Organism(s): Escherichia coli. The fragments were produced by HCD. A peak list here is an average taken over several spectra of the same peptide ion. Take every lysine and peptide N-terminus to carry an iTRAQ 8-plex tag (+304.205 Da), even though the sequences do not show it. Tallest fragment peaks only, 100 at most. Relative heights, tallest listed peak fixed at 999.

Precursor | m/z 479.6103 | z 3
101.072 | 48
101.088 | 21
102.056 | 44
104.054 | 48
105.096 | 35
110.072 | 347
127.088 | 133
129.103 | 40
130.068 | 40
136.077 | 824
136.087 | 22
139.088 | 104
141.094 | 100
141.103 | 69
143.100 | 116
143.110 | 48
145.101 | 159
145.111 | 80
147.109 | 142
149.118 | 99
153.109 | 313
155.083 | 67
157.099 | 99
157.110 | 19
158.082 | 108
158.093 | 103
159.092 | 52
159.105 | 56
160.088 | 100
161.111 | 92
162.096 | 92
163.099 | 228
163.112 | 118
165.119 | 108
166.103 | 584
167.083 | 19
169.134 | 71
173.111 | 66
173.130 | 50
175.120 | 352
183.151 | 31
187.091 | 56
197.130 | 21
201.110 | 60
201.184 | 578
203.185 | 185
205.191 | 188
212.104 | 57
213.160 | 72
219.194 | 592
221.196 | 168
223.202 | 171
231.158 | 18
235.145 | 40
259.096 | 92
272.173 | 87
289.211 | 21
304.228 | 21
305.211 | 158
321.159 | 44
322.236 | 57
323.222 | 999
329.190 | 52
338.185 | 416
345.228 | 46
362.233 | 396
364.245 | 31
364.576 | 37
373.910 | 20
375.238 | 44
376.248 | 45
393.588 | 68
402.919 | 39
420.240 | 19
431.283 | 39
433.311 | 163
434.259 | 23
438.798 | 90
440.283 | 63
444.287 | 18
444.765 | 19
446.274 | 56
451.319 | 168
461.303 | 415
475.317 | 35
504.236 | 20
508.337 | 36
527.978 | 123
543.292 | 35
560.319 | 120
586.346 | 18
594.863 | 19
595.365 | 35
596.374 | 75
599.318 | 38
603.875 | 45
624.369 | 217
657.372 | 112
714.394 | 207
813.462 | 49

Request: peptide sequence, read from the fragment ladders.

The precursor at m/z 479.6103 with charge 3+ has a neutral mass of 1435.809 Da.

y series, read from the C-terminus, starting from water plus a proton (19.018):
y1 175.120: +156.102 = R
y3 375.238: +200.118 = possibly L/I + S, or T + V
y4 446.274: +71.036 = A
y5 560.319: +114.045 = N
y6 657.372: +97.053 = P
y7 714.394: +57.022 = G
y8 813.462: +99.068 = V
MH+ exceeds the last y ion by 623.35, corresponding to possibly R + Y, after taking off the terminal +304.21

b ladder as read from the N-terminus, with a proton (1.007) as the base:
b1 362.233: +361.226 = G with the terminal +304.21
b2 461.303: +99.070 = V
b3 624.369: +163.066 = Y

Sequence with mass gaps: GVYVGPNA[gap 200.118]R.

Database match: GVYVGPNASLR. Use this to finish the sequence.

SL weighs 200.116, for the gap of 200.118.
The peptide's calculated mass is 1435.809 Da.

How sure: 0.99
Fragment annotation:
imm Y 136.077
b2 461.303
b1 362.233
y1 175.120
b3 624.369
y7 714.394
a2 433.311
intact tag 305.211
y5 560.319
y6 657.372
y1-NH3 158.093
a3 596.374
y4 446.274
y6²⁺ 329.190
y8 813.462
y3 375.238
y5-NH3 543.292
y1-H2O 157.110